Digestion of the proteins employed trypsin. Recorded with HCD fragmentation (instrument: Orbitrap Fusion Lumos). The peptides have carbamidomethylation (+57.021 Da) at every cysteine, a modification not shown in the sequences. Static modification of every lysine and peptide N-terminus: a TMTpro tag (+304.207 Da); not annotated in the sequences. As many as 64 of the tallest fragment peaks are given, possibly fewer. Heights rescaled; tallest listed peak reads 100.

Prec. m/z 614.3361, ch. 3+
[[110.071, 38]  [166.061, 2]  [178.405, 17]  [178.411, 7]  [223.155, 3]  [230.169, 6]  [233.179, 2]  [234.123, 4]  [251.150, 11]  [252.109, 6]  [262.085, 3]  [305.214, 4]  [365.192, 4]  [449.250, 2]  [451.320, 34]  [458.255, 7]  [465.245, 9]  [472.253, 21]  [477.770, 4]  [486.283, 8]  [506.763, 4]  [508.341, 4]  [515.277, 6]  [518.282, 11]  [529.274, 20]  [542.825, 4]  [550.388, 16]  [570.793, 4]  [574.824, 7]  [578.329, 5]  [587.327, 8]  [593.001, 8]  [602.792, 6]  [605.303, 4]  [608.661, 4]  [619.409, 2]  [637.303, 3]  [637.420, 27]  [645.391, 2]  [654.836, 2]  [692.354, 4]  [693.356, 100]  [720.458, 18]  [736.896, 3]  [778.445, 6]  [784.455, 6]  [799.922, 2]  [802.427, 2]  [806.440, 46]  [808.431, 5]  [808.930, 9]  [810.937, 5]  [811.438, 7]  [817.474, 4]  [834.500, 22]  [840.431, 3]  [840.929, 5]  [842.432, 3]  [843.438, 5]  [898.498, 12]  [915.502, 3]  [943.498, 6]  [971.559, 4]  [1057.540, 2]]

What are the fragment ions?
y1 451.32
y2 550.39
y3 637.42
y4 784.46
y5 898.50
y6++ 518.28
y7++ 574.82
b1 465.25
b2 578.33
b3 693.36
b4 806.44
b5 943.50
b5++ 472.25
b6 1057.54
b6++ 529.27
b7++ 602.79
y3-H2O 619.41
y4-CH4SO 720.46
y5-CH4SO 834.50
y6-CH4SO 971.56
y6-CH4SO++ 486.28
y7-CH4SO++ 542.83
b8-H2O++ 637.30
a4 778.45
a5 915.50
precursor-CH4SO+++ 593.00
precursor-NH3+++ 608.66
int(IH-CO) 223.16
int(IH) 251.15
int(HN) 252.11
int(NM[+15.9949]) 262.09
int(IHN) 365.19
immonium H 110.07
whole tag 305.21

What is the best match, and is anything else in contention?
1. CLDIHNM[+15.9949]SVK (confidence 0.99)